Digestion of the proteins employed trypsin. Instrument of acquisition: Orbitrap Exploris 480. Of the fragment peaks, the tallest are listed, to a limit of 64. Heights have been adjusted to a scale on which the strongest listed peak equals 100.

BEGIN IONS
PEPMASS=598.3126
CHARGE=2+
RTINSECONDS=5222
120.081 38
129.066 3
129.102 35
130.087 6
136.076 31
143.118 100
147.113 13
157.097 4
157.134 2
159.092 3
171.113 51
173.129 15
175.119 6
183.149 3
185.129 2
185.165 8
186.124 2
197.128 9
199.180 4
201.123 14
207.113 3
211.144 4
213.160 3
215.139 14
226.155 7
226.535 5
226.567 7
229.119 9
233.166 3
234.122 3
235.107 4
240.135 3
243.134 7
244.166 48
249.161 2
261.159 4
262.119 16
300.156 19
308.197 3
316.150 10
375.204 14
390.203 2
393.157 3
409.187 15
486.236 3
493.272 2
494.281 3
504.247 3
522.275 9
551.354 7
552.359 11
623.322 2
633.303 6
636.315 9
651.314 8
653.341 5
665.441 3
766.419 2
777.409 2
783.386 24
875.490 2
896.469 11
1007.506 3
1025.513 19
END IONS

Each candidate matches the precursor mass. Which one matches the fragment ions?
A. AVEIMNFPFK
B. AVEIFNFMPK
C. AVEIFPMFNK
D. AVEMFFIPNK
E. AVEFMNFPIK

B

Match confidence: very strong
Peak labels: 120.081 -> F immonium, 129.102 -> y1-H2O, 130.087 -> y1-NH3, 143.118 -> a2, 147.113 -> y1, 171.113 -> b2, 201.123 -> internal-VE-CO, 215.139 -> internal-EI-CO, 226.155 -> y2-H2O, 229.119 -> internal-VE, 233.166 -> internal-IF-CO, 234.122 -> internal-FN-CO, 243.134 -> internal-EI, 244.166 -> y2, 261.159 -> internal-IF, 262.119 -> internal-FN, 300.156 -> b3, 375.204 -> y3, 390.203 -> internal-EIF, 393.157 -> internal-NFM, 409.187 -> internal-FNF, 504.247 -> internal-EIFN, 522.275 -> y4, 636.315 -> y5, 783.386 -> y6, 896.469 -> y7, 1007.506 -> y8-H2O, 1025.513 -> y8